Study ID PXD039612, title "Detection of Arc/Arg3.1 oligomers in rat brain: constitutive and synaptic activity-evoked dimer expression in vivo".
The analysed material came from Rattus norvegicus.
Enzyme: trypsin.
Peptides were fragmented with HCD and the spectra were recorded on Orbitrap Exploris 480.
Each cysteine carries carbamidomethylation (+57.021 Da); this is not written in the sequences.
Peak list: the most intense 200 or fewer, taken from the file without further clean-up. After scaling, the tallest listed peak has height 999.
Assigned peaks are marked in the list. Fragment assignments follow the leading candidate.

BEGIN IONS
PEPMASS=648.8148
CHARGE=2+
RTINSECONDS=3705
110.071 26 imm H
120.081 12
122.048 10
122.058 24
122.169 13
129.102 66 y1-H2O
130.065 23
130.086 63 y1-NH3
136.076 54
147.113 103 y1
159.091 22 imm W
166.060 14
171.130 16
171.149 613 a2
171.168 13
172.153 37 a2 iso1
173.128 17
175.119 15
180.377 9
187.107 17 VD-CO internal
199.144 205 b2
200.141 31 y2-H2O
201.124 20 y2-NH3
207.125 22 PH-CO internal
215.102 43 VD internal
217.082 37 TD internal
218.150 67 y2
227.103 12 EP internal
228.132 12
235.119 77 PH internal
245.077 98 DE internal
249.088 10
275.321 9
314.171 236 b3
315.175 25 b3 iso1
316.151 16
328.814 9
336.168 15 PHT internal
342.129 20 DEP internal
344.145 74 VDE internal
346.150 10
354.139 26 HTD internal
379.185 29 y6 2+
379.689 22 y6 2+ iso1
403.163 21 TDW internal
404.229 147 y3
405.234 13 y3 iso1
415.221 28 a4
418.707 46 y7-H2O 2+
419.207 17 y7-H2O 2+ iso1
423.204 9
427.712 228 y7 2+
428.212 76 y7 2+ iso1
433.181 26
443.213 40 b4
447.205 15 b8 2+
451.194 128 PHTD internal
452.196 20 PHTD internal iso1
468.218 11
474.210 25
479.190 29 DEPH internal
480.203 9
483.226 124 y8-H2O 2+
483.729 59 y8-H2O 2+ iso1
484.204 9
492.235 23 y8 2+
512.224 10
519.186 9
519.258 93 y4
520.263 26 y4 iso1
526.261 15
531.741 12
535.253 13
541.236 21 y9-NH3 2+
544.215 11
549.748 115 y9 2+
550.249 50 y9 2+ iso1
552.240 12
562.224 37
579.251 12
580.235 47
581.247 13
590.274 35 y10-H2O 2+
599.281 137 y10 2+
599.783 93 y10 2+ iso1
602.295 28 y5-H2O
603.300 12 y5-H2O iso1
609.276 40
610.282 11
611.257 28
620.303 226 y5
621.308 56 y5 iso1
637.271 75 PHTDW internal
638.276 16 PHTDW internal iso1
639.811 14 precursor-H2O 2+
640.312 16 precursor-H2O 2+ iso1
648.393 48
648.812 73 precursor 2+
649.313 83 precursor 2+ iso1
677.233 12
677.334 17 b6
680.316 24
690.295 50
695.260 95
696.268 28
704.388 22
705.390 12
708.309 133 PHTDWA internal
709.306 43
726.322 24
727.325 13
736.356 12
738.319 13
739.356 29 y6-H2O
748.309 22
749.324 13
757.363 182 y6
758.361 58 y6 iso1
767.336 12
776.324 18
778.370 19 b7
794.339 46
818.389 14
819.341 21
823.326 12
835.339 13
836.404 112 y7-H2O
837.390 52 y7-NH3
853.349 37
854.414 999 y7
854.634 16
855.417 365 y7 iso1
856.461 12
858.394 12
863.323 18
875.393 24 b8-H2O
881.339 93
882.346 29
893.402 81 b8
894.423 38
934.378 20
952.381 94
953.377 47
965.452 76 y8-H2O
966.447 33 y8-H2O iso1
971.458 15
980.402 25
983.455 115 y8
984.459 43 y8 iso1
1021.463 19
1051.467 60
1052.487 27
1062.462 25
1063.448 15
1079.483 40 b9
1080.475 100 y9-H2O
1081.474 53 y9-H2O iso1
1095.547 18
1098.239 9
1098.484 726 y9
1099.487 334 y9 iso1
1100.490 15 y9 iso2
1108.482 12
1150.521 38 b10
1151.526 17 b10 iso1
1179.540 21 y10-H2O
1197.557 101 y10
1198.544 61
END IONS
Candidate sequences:
* VVDEPHTDWAK, probability 0.99
Modifications: none | Theoretical neutral mass: 1295.6146 Da | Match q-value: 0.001 | Precursor neutral mass: 1295.615 Da | Specificity: one end was not made by the enzyme | Stretches of unproven order: none